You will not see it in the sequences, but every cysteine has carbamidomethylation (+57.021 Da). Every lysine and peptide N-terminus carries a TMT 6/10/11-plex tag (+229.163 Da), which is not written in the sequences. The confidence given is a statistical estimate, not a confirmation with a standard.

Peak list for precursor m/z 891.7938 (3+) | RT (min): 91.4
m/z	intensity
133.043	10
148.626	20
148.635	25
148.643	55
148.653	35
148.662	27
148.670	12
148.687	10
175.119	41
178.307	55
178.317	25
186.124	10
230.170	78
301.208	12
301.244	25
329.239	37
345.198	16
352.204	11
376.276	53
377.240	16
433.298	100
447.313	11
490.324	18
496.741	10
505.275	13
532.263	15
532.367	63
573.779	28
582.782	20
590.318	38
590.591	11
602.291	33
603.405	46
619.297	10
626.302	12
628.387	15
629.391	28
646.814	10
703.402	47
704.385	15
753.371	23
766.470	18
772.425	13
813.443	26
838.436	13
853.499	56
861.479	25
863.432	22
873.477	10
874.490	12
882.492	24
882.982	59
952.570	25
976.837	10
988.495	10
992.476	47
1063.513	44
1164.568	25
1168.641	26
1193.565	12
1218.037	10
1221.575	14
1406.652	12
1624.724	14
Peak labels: 433.298 (y2) | 230.170 (intact tag) | 532.367 (y3) | 853.499 (y6) | 376.276 (y1) | 992.476 (b7) | 703.402 (b5) | 603.405 (y4) | 1063.513 (b8) | 590.318 (b4) | 1168.641 (y9) | 952.570 (y7) | 1164.568 (b9) | 863.432 (b6) | 766.470 (y5) | 1221.575 (b10) | 1406.652 (b12) | 301.208 (b1) | 133.043 (immonium C(cam))
Ranked matches:
#1 AMSALCEATGANVSEVSYAVGK	very high, 99%
Mods: only the fixed ones; Calculated monoisotopic mass: 2672.3555 Da; Precursor neutral mass: 2672.360 Da; Cleavage: one end was not made by the enzyme; Residues whose order the peaks leave open: M2-A4, A11-N12, S14-E15

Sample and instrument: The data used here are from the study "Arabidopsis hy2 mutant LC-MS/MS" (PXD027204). Source species: Arabidopsis thaliana. Sample details: strain: Col-4; material: seedlings; genotype: wild type; medium: half-strength Murashige and Skoog, 1% sucrose, agar; fraction: 5. Proteins were cut into peptides with trypsin. Acquisition: HCD on Orbitrap Fusion Lumos.